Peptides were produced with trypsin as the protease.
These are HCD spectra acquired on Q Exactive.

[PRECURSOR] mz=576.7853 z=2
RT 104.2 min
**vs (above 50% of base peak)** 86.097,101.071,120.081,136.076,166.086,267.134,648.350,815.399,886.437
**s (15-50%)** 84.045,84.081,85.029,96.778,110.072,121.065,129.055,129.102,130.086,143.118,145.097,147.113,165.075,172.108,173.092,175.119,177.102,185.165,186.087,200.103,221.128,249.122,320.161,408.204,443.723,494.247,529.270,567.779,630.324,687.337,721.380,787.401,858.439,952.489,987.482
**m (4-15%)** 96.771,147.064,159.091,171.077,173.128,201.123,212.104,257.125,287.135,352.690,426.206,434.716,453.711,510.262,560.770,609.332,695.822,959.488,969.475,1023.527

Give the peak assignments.
166.09 [y1]; 267.13 [y2]; 529.27 [b5]; 630.32 [b6]; 687.34 [b7]; 815.40 [b8]; 408.20 [b8(2+)]; 886.44 [b9]; 443.72 [b9(2+)]; 987.48 [b10]; 494.25 [b10(2+)]; 249.12 [y2-H2O]; 320.16 [y3-H2O]; 434.72 [b9-H2O(2+)]; 969.48 [b10-H2O]; 787.40 [a8]; 858.44 [a9]; 959.49 [a10]; 567.78 [precursor-H2O(2+)]; 145.10 [internal-AT-CO]; 172.11 [internal-QA-CO]; 173.09 [internal-AT]; 186.09 [internal-GQ]; 200.10 [internal-QA]; 257.13 [internal-GQA]; 287.14 [internal-TGQ]; 84.05 [immonium Q-NH3]; 86.10 [immonium L/I]; 101.07 [immonium Q]; 120.08 [immonium F]

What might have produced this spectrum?
SRDGLTGQATF (confidence 99%)

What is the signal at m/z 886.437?
The peak at m/z 886.437 is b9: the first 9 residues (SRDGLTGQA), charge 1+.

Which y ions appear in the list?
y1 and y2.

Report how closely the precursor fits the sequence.
The expected m/z is 576.7858, making the error -0.9 ppm.